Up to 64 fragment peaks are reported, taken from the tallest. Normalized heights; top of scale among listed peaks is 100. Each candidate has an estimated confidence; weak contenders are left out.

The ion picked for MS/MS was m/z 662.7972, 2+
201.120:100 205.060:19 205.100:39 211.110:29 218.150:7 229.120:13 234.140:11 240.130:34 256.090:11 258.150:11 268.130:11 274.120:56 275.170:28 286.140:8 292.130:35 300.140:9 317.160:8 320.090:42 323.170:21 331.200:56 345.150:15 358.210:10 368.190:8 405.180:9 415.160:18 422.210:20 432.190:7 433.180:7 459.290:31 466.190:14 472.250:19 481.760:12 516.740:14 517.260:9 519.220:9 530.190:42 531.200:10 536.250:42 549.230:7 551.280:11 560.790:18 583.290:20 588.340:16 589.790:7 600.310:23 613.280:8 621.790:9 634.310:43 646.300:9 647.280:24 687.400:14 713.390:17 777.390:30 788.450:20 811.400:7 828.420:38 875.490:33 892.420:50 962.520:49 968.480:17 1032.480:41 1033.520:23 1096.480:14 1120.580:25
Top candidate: EVGM(+15.99)DLQNM(+15.99)GAK (0.99)
Formula: C52H89N15O21S2; Monoisotopic mass: 1323.5799 Da; Matched intensity: 47%; From protein: Hydroxyacid-oxoacid transhydrogenase, mitochondrial (Adhfe1, Q4QQW3); Protein's organism: Rattus norvegicus; Order taken from the database: E1-V2, L6-Q7, A11-K12
Ion assignments:
- 201.12: a2
- 892.42: y8
- 536.25: y5
- 320.09: internal-GM(+15.99)D
- 530.19: b5-18
- 1032.48: y10-64
- 828.42: y8-64
- 777.39: y7
- 211.11: b2-18
- 275.17: y3
- 647.28: y6-17
- 600.31: y6-64
- 422.21: y4
- 472.25: y5-64
- 415.16: b4-18
- 713.39: y7-64
- 1096.48: y10
- 229.12: b2
- 258.15: a3
- 268.13: b3-18
- 358.21: y4-64
- 519.22: y5-17
- 405.18: y4-17
- 286.14: b3
- 433.18: b4
- 218.15: y2

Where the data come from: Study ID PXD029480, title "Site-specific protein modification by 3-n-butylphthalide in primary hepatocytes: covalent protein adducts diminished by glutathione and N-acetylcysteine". Organism(s): Rattus norvegicus. The peptides come from proteins digested with trypsin. Source instrument: Q Exactive HF-X.